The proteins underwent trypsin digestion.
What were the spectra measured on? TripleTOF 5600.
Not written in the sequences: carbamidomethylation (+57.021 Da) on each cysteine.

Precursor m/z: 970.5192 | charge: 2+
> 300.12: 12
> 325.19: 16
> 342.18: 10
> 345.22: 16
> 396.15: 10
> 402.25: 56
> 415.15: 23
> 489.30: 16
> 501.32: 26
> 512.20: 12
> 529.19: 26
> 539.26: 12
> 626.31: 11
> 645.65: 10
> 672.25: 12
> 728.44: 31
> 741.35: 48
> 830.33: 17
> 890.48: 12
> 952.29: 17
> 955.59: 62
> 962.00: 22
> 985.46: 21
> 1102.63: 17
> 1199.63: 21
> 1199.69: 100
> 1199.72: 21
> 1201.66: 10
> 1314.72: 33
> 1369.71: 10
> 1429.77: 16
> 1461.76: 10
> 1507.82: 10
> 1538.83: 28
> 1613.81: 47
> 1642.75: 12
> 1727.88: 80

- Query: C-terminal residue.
  Arginine, written R.

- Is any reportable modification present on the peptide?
  Modifications to report: none.

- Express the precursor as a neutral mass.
  1939.024 Da, the result of (m/z minus 1.00728) times 2.

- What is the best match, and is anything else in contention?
  1) VLGGPSDDPFGGLNLVGGLR, 99%

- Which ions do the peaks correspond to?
  int PSD (300.12); int LGGP (325.19); int GGLN (342.18); y3 (345.22); y4 (402.25); int PSDD (415.15); y5 (501.32); int PSDDP (512.20); b7 (626.31); y7 (728.44); b8 (741.35); y10 (955.59); parent-NH3++ (962.00); b10 (985.46); y11 (1102.63); y12 (1199.69); y13 (1314.72); y14 (1429.77); y16 (1613.81); y18 (1727.88)

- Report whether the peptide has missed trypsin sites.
  No missed sites.

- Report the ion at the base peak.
  The peak at m/z 1199.69 is y12: the last 12 residues (PFGGLNLVGGLR), charge 1+.